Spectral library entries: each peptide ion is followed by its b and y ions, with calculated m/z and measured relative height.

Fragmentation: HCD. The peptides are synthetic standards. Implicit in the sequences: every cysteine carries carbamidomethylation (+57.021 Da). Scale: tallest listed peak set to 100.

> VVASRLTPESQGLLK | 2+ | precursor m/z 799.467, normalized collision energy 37
147.113, 70 y1
199.144, 33 b2
260.197, 67 y2
270.181, 8 b3
373.281, 9 y3
430.302, 22 y4
477.274, 3 b9++
513.314, 20 b5
520.790, 4 b10++
558.361, 4 y5
584.820, 5 b11++
613.330, 35 b12++
626.398, 10 b6
645.393, 12 y6
664.880, 2 y12++
669.872, 2 b13++
700.399, 4 y13++
727.446, 89 b7
749.933, 5 y14++
774.436, 2 y7
871.488, 28 y8
953.541, 47 b9
972.536, 7 y9
1040.573, 24 b10
1085.620, 4 y10
1168.632, 15 b11
1225.654, 100 b12
1338.738, 47 b13
1399.790, 9 y13
1451.822, 14 b14

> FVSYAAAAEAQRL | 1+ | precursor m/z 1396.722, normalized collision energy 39
132.102, 3 y1
247.144, 100 b2
288.203, 22 y2
334.176, 84 b3
416.262, 19 y3
487.299, 86 y4
497.239, 10 b4
568.277, 28 b5
616.341, 12 y5
639.314, 29 b6
687.378, 14 y6
710.351, 20 b7
758.416, 15 y7
781.388, 8 b8
829.453, 12 y8
900.490, 6 y9
910.430, 4 b9
1063.553, 9 y10
1249.654, 6 y12
1265.627, 24 b12

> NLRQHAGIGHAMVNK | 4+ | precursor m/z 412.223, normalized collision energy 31
147.113, 42 y1
228.134, 2 b2
261.156, 59 y2
325.180, 68 b5++
333.180, 2 y10+++
350.184, 20 y6++
360.224, 37 y3
360.699, 29 b6++
362.197, 84 b10+++
378.695, 25 y7++
384.235, 13 b3
385.876, 50 b11+++
389.209, 52 b7++
429.556, 9 b12+++
435.237, 3 y8++
445.751, 12 b8++
463.747, 31 y9++
473.586, 10 y13+++
474.262, 100 b9++
491.265, 51 y4
499.266, 22 y10++
511.281, 11 y14+++
512.294, 34 b4
542.792, 83 b10++
562.302, 51 y5
578.310, 55 b11++
643.830, 19 b12++
649.353, 18 b5
693.365, 3 b13++
699.361, 7 y6
720.390, 4 b6
756.382, 17 y7
777.411, 6 b7
890.495, 8 b8
947.517, 21 b9

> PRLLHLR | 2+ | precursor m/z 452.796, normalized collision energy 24
175.119, 100 y1
254.161, 34 b2
288.203, 10 y2
309.198, 6 b5++
365.740, 18 b6++
367.245, 9 b3
404.269, 13 y6++
425.262, 7 y3
480.329, 6 b4
538.346, 10 y4
617.388, 18 b5
651.430, 47 y5
730.472, 54 b6

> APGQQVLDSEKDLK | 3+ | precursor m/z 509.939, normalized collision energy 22
147.113, 5 y1
169.097, 7 b2
226.119, 1 b3
260.197, 51 y2
354.177, 1 b4
360.200, 6 y6++
417.714, 2 y7++
474.256, 2 y8++
482.236, 4 b5
523.790, 2 y9++
581.304, 6 b6
587.819, 4 y10++
634.810, 100 b12++
680.359, 35 y12++
691.352, 9 b13++
694.388, 1 b7
719.393, 3 y6
728.886, 12 y13++
809.415, 2 b8
834.420, 5 y7
947.504, 2 y8

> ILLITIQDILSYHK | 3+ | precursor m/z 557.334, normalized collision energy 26
147.113, 7 y1
227.175, 71 b2
340.259, 11 b3
534.267, 11 y4
554.391, 5 b5
558.806, 5 y9++
609.330, 39 y10++
647.351, 7 y5
665.872, 34 y11++
722.414, 100 y12++
778.956, 27 y13++
875.462, 12 y7
1003.521, 6 y8
1217.652, 8 y10

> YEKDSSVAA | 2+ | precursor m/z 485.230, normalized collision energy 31
161.092, 100 y2
293.113, 15 b2
355.653, 4 b6++
536.235, 13 b4
623.267, 7 b5
677.346, 18 y7
710.299, 44 b6
806.389, 5 y8
809.368, 39 b7
880.405, 4 b8

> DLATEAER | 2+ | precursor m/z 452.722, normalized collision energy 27
175.119, 5 y1
229.118, 46 b2
252.624, 1 y4++
300.155, 8 b3
303.148, 2 y5++
304.162, 2 y2
338.667, 1 y6++
375.199, 12 y3
395.209, 1 y7++
401.203, 2 b4
504.241, 17 y4
530.246, 1 b5
605.289, 54 y5
676.326, 100 y6
789.410, 1 y7

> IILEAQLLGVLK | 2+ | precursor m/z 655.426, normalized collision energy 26
147.113, 5 y1
227.175, 56 b2
260.197, 8 y2
340.259, 11 b3
359.265, 1 y3
416.287, 15 y4
421.279, 1 y8++
469.302, 6 b4
529.371, 9 y5
540.339, 2 b5
542.342, 20 y10++
598.884, 4 y11++
642.455, 9 y6
668.398, 5 b6
770.513, 17 y7
781.482, 5 b7
841.551, 42 y8
970.593, 43 y9
1083.677, 100 y10
1196.761, 6 y11

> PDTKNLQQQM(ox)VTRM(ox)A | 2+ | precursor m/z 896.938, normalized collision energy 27
213.087, 6 b2
237.090, 3 y2
314.135, 14 b3
393.191, 10 y3
442.230, 21 b4
494.239, 16 y4
556.273, 14 b5
593.308, 7 y5
669.357, 19 b6
740.374, 13 y12++
778.896, 15 b13++
790.898, 100 y13++
797.415, 14 b7
848.411, 10 y14++
852.414, 10 b14++
868.402, 13 y7
925.474, 6 b8
996.460, 17 y8
1053.532, 3 b9
1124.519, 18 y9
1237.603, 9 y10
1299.636, 4 b11
1351.646, 16 y11
1400.684, 2 b12

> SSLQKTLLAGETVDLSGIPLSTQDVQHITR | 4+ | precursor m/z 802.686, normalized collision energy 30
175.071, 2 b2
175.119, 5 y1
276.167, 5 y2
288.155, 2 b3
389.251, 4 y3
416.214, 6 b4
465.584, 2 y12+++
471.785, 2 b9++
500.295, 1 b10++
526.310, 7 y4
544.309, 2 b5
549.289, 2 y9++
564.817, 3 b11++
592.805, 9 y10++
615.340, 9 b12++
645.357, 3 b6
649.347, 3 y11++
654.368, 7 y5
697.873, 100 y12++
722.388, 6 b14++
753.437, 6 y6
754.415, 9 y13++
758.441, 7 b7
782.926, 15 y14++
826.442, 19 y15++
868.464, 5 y7
871.525, 10 b8
882.984, 7 y16++
940.497, 14 y17++
940.498, 14 b27+++
942.562, 10 b9
990.031, 5 y18++
996.522, 5 y8
999.583, 4 b10
1040.555, 3 y19++
1097.570, 6 y9
1128.626, 5 b11
1184.602, 7 y10
1229.674, 3 b12
1297.686, 3 y11
1394.739, 22 y12
1396.761, 8 y26++

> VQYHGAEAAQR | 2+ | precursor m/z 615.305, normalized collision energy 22
175.119, 6 y1
228.134, 44 b2
374.215, 4 y3
391.198, 17 b3
420.210, 31 y8++
445.252, 13 y4
501.741, 100 y9++
528.249, 32 b10++
528.257, 32 b4
565.771, 20 y10++
574.294, 7 y5
585.278, 8 b5
645.331, 10 y6
656.315, 8 b6
702.353, 66 y7
785.358, 12 b7
839.412, 38 y8
856.395, 5 b8
927.432, 3 b9
1002.475, 43 y9
1055.490, 5 b10

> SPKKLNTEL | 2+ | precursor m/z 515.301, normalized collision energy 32
132.102, 38 y1
185.092, 47 b2
261.145, 8 y2
313.187, 18 b3
334.708, 5 b6++
359.211, 3 y6++
362.192, 8 y3
385.232, 21 b7++
449.753, 100 b8++
471.785, 62 y8++
476.235, 2 y4
554.366, 23 b5
668.409, 37 b6
717.414, 27 y6
769.457, 24 b7
845.509, 44 y7
898.499, 19 b8
942.562, 6 y8

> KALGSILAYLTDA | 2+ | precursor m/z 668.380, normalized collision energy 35
200.139, 5 b2
205.082, 89 y2
306.130, 64 y3
313.223, 12 b3
342.226, 8 b7++
370.245, 3 b4
377.745, 20 b8++
419.214, 13 y4
457.277, 8 b5
459.276, 11 b9++
515.818, 1 b10++
566.342, 15 b11++
570.361, 24 b6
582.277, 4 y5
623.856, 1 b12++
653.314, 1 y6
683.445, 33 b7
754.482, 99 b8
917.545, 100 b9
1030.630, 32 b10
1131.677, 6 b11